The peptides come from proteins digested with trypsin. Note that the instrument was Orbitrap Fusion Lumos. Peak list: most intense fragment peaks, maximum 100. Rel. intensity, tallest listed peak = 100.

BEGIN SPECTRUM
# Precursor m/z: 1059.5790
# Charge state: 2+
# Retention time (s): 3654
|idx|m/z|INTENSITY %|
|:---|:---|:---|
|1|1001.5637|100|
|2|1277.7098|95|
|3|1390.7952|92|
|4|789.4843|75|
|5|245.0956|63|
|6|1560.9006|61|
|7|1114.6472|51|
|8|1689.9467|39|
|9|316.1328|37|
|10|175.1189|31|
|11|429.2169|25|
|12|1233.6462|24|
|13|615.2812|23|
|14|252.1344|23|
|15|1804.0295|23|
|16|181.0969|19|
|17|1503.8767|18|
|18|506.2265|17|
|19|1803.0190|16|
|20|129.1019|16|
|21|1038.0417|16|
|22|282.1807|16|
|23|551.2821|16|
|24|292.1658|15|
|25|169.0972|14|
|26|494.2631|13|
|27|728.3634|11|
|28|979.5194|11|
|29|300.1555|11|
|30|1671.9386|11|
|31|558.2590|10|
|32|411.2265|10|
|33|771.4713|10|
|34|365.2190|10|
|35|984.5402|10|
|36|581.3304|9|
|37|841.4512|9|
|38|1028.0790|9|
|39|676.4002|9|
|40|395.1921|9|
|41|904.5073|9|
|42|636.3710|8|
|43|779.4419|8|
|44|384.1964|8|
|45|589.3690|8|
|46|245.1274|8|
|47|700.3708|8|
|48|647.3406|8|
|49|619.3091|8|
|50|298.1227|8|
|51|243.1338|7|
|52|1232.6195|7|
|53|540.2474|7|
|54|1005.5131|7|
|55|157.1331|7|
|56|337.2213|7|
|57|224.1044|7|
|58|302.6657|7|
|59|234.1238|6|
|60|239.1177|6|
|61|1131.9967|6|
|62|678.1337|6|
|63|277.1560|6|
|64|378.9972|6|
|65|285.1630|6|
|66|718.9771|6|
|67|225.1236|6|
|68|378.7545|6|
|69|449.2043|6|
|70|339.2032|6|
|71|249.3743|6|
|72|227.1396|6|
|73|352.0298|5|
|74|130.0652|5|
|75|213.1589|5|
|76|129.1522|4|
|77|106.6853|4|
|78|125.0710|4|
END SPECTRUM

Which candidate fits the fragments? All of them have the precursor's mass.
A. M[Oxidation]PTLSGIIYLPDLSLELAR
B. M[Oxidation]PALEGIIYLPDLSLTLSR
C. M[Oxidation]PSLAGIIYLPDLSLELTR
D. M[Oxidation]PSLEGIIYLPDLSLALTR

Option B, M[Oxidation]PALEGIIYLPDLSLTLSR.

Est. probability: 0.99
Peak labels: y1 at 175.1189 | y5 at 589.3690 | y6 at 676.4002 | y7 at 789.4843 | y8 at 904.5073 | y9 at 1001.5637 | y10 at 1114.6472 | y11 at 1277.7098 | y12 at 1390.7952 | y13 at 1503.8767 | y14 at 1560.9006 | y15 at 1689.9467 | y16 at 1803.0190 | b2 at 245.0956 | b3 at 316.1328 | b4 at 429.2169 | b5 at 558.2590 | b6 at 615.2812 | b7 at 728.3634 | b8 at 841.4512 | y2-NH3 at 245.1274 | y7-H2O at 771.4713 | y9-NH3 at 984.5402 | y15-H2O at 1671.9386 | b2-CH4SO at 181.0969 | b3-CH4SO at 252.1344 | b3-H2O at 298.1227 | b4-CH4SO at 365.2190 | b5-CH4SO at 494.2631 | b5-H2O at 540.2474 | b6-CH4SO at 551.2821 | a7 at 700.3708 | internal PA at 169.0972 | internal LE-H2O at 225.1236 | internal LE at 243.1338 | internal IY at 277.1560 | internal PAL at 282.1807 | internal LEG at 300.1555 | internal PALE at 411.2265 | internal PALEGI at 581.3304 | y16 isotope at 1804.0295